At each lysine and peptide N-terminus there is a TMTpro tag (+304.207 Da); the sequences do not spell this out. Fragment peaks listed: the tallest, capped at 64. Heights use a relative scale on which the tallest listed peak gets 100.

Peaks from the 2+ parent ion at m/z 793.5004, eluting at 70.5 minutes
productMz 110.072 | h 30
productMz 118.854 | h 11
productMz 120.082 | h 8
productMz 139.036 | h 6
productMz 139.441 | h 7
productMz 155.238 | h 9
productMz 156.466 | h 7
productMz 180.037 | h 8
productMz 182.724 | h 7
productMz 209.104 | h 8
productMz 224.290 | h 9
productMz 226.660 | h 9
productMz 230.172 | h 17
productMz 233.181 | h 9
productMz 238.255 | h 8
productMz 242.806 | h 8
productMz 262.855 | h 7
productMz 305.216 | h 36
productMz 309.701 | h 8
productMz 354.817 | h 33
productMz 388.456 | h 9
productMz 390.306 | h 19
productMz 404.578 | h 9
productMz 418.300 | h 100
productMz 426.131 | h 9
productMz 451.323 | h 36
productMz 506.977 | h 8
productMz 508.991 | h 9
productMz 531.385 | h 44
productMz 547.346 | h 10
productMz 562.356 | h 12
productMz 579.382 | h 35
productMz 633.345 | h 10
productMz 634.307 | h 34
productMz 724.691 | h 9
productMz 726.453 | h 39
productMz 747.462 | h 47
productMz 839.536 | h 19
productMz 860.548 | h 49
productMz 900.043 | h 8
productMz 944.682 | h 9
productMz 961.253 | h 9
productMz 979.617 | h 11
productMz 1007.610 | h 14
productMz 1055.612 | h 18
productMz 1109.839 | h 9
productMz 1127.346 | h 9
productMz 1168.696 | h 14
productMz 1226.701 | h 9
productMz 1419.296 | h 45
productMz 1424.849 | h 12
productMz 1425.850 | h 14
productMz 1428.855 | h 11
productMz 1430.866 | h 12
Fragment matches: 451.323 = y1 | 579.382 = y2 | 726.453 = y3 | 839.536 = y4 | 1055.612 = y6 | 1168.696 = y7 | 418.300 = b1 | 531.385 = b2 | 747.462 = b4 | 860.548 = b5 | 1007.610 = b6 | 562.356 = y2-NH3 | 390.306 = a1 | 979.617 = a6 | 120.082 = imm. F | 305.216 = intact tag
Proposed peptide: LISELFQK (confidence 99%)
Modified residues: only the fixed ones
Elemental formula: C62[13C]14H126N12[15N]4O19
Calculated monoisotopic mass: 1584.9736 Da
Error: +8.0 ppm
Order not fixed by the main ion series: S3-E4

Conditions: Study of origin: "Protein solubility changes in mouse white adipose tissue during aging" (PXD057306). This one is from Mus musculus. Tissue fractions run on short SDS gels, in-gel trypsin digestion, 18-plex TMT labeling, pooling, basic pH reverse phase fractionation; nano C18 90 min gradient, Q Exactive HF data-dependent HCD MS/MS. Experimental condition: run type: fraction series; material: white adipose tissue; fraction: basic pH reverse phase fraction 12. Protease: trypsin. Spectra from Q Exactive HF, fragmentation method HCD.